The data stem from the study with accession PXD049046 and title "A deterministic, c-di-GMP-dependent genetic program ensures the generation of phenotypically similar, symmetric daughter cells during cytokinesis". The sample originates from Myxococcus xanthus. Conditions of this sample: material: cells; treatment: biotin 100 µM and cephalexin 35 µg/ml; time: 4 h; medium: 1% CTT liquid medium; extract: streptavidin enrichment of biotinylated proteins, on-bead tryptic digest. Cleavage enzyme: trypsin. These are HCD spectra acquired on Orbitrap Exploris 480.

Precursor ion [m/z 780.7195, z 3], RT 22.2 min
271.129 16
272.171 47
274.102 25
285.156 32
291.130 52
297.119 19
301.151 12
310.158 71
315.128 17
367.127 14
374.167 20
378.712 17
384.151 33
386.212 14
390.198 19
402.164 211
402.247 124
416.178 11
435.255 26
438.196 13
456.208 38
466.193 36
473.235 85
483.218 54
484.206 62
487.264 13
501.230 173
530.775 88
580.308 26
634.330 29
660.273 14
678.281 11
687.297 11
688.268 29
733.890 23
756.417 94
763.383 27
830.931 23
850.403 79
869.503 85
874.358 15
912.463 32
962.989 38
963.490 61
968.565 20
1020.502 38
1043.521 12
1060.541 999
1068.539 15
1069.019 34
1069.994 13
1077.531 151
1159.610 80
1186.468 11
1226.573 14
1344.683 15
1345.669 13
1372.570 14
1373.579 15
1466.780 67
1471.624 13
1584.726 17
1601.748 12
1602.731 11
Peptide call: SVNDTYGHPTGDQVLK[Biotin]GVAR (prob. 90%)
Modifications: biotinylation on K16
Elemental formula: C100H158N30O33S
Theoretical neutral mass: 2339.1328 Da
Precursor error: +1.6 ppm
Intensity explained: 33%
Bond coverage: 10 of 19
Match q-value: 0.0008
Measured neutral mass: 2339.137 Da
Residues whose order the peaks leave open: S1-V2, G7-H8, P9-Q13, G17-R20
Annotated peaks:
402.164,TGDQ internal
1077.531,y18++
402.247,y4
756.417,y5
869.503,y6
1466.780,y12
963.490,y16++ 13C
1020.502,y17++
962.989,y16++
1069.019,y18-NH3++
912.463,y15++
435.255,y6++
274.102,TGD internal
733.890,y12++
830.931,y14++
968.565,y7
1584.726,b15
378.712,y5++
1373.579,b13 13C
874.358,b8
1372.570,b13
301.151,b3
678.281,b13-NH3++
416.178,b4